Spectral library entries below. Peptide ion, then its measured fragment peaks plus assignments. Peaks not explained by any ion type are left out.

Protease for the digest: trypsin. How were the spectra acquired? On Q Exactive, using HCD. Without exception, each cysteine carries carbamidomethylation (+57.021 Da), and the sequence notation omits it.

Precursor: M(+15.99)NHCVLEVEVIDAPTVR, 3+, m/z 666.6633
175.118	25	y1
201.122	44	internal-TV
229.117	35	internal-EV
300.154	9	internal-IDA
450.687	18	b7(2+)
472.286	38	y4
500.220	21	b8(2+)
543.323	68	y5
564.742	23	b9(2+)
658.244	12	b5
658.349	100	y6
771.320	10	b6
771.432	57	y7
870.502	33	y8
900.365	46	b7
999.428	12	b8
1128.476	37	b9
1227.539	9	b10
Chance of being right: 98%